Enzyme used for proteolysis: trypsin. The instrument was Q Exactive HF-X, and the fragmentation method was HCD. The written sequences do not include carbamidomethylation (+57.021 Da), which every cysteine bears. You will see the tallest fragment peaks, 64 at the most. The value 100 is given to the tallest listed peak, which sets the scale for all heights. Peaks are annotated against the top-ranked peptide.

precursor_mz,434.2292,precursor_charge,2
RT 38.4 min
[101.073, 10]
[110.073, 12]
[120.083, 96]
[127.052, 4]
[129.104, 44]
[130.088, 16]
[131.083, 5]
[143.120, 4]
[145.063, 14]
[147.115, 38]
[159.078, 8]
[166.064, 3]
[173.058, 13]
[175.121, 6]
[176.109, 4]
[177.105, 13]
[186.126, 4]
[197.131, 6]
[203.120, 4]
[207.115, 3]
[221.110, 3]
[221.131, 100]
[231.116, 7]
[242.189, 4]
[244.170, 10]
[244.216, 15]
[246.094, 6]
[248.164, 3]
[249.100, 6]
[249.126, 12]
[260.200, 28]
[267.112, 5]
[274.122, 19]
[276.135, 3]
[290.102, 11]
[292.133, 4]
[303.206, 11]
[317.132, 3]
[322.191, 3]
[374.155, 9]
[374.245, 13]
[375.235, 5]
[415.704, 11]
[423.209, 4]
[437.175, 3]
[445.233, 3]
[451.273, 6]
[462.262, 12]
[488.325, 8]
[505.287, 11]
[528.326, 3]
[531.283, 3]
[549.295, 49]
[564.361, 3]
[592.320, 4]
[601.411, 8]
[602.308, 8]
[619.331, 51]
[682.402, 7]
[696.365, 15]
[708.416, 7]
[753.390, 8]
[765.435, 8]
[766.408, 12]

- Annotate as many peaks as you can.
  147.115,y(1) +K
303.206,y(3) +GV
374.245,y(4) +A
505.287,y(5) +M
619.331,y(6) +N
766.408,y(7) +F
249.126,b(2) +TF
129.104,y(1)-H2O
130.088,y(1)-NH3
602.308,y(6)-NH3
231.116,b(2)-H2O
221.131,a(2)
246.094,int NM
317.132,int NMA
374.155,int NMAG
120.083,immonium F

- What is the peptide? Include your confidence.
  TFNMAGVK
Certainty: 99%
Other possibilities: none

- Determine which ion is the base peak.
  The peak at m/z 221.131 comes from a(2), that is, the first 2 residues (TF), charge 1+, minus CO.

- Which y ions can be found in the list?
  y1, y3, y4, y5, y6 and y7.